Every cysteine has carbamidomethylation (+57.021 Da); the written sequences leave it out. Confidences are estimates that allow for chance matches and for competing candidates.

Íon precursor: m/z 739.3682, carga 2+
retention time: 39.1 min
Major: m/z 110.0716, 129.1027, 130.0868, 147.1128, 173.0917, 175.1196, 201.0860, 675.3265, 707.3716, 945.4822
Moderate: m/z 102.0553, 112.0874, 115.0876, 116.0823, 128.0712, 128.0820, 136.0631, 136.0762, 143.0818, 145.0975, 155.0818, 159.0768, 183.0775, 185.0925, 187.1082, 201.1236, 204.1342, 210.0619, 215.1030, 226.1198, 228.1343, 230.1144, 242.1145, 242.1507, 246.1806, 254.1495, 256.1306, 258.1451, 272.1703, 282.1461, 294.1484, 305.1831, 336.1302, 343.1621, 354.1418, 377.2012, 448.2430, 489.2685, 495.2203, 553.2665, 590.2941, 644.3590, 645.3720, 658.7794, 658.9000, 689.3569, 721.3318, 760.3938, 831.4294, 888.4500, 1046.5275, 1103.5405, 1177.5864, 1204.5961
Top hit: TATTGTGGAAVASAADR
Estimated confidence: almost certain
Formula: C58H100N20O25
Theoretical neutral mass: 1476.7168 Da
Mass error: +3.4 ppm
Share of listed intensity explained: 31%
Backbone bonds with an ion: 10 of 16
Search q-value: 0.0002
Organism: Caenorhabditis elegans
Residues whose order the peaks leave open: T1-A2, G5-T6, A12-S13, A14-D16
Explained peaks:
175.1196 y1
590.2941 y6
689.3569 y7
760.3938 y8
831.4294 y9
945.4822 y11
1103.5405 y13
1204.5961 y14
173.0917 b2
888.4500 b11
1046.5275 b13
155.0818 b2-H2O
256.1306 b3-H2O
145.0975 a2
230.1144 int(ASA)
242.1507 int(AAV)
258.1451 int(VAS)
112.0874 immonium R-NH3

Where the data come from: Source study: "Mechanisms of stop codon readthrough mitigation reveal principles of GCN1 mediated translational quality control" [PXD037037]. The study's record names Caenorhabditis elegans and Homo sapiens. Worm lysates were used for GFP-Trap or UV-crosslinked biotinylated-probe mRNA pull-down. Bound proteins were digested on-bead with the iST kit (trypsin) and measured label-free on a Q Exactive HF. The protease here was trypsin. Instrument = Q Exactive HF; fragmentation = HCD.